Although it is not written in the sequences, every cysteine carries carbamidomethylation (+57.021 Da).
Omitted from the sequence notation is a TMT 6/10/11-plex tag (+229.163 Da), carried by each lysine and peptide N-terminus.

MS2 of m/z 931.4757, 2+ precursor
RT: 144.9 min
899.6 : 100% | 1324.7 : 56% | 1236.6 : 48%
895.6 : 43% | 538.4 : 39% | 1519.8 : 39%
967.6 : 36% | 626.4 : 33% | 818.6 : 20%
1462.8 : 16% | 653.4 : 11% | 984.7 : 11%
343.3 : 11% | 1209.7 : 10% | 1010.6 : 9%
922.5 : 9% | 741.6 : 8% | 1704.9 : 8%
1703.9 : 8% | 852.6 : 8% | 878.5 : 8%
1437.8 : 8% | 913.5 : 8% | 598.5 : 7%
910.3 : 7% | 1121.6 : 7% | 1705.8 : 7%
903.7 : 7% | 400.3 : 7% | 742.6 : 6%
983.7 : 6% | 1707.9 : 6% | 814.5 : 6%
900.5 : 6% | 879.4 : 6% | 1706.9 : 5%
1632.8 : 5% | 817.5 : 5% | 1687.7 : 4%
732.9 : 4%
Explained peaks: y(4) = 538.4; y(5) +D = 653.4; y(7) +LE = 895.6; y(8) +D = 1010.6; y(10) +PE = 1236.6; y(12) +PE = 1462.8; y(13) +G = 1519.8; b(1) +L = 343.3; b(2) +G = 400.3; b(4) +PE = 626.4; b(6) +PE = 852.6; b(7) +D = 967.6; b(9) +LE = 1209.7; b(10) +D = 1324.7; b(11) +L = 1437.8; y(7)-NH3 = 878.5; y(9)-H2O = 1121.6; a(4) = 598.5; p-H2O++ = 922.5; y(7)-NH3 isotope = 879.4
ID: LGPEPEDLEDLYSR
How sure: 0.99
Modifications: only the fixed ones; Chemical formula: C79[13C]4H129N18[15N]O29; Precursor mass error: +3.2 ppm; Bond coverage: 8 of 13; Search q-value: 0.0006; Source protein: 26S proteasome regulatory subunit 6B (PSMC4, P43686); Position in protein: 30-43; Protein's organism: Homo sapiens; Neutral mass: 1860.937 Da

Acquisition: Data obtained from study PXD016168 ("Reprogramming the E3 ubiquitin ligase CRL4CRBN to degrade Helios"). organism=Homo sapiens. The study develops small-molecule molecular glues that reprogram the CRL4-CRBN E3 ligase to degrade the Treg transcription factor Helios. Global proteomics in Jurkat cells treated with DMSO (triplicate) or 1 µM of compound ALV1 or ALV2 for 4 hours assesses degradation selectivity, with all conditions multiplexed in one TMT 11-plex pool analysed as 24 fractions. Recorded for this sample: run type: fraction series; strain: Jurkat; material: cells; health: T-cell acute lymphoblastic leukemia cell line; time: 4 hours; tmt channels: vehicle (DMSO) x3, ALV1 1 µM, ALV2 1 µM; fraction: 20. The protease here was trypsin. Data were collected with CID fragmentation on Orbitrap Fusion Lumos. The fragment scans are low resolution (about ±0.5 m/z).